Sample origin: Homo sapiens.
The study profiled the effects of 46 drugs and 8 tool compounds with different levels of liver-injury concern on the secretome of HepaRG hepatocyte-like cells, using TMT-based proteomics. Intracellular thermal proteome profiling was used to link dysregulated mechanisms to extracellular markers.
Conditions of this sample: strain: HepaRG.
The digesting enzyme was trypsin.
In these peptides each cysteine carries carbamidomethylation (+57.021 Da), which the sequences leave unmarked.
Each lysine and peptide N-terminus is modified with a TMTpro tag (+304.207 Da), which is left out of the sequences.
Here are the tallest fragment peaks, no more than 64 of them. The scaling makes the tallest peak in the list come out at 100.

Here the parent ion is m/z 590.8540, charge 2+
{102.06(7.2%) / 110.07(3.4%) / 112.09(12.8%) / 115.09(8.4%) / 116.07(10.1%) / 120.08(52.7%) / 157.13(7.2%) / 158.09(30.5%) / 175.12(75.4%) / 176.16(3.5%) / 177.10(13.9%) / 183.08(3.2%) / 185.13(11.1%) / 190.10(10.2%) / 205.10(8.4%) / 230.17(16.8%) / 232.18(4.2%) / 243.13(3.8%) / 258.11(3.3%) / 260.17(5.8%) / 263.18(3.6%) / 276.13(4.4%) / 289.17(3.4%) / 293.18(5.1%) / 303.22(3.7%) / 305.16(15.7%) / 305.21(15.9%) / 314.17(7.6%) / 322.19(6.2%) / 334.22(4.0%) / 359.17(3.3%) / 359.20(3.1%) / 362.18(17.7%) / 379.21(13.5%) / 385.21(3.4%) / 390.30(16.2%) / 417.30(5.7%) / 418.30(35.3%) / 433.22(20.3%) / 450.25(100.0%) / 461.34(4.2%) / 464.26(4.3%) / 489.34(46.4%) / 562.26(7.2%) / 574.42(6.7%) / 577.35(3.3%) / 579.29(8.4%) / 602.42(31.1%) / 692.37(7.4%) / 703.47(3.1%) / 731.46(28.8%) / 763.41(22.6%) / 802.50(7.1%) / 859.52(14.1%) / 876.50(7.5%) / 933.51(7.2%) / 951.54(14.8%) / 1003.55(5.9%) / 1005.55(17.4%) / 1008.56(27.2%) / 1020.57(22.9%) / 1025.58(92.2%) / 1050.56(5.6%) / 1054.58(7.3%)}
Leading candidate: LAIEAGFR
Confidence: 0.99
Chemical formula: C48[13C]7H90N12[15N]2O14
Monoisotopic mass: 1179.6936 Da
Precursor error: -0.2 ppm
Matched intensity: 68%
Cleavages seen: 7 of 7
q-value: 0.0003
Ions assigned: y1 (175.12); y2 (322.19); y3 (379.21); y4 (450.25); y5 (579.29); y6 (692.37); y7 (763.41); b1 (418.30); b2 (489.34); b3 (602.42); b4 (731.46); b5 (802.50); b6 (859.52); y1-NH3 (158.09); y2-NH3 (305.16); y3-NH3 (362.18); y4-NH3 (433.22); y5-NH3 (562.26); a1 (390.30); a2 (461.34); a3 (574.42); a4 (703.47); internal-AI-CO (157.13); internal-GF-CO (177.10); internal-AI (185.13); internal-GF (205.10); internal-IE (243.13); internal-EAG (258.11); internal-AGF (276.13); internal-AIE (314.17); internal-AIEA (385.21); Imm-E (102.06); Imm-R-NH3 (112.09); Imm-F (120.08); intact tag (305.21)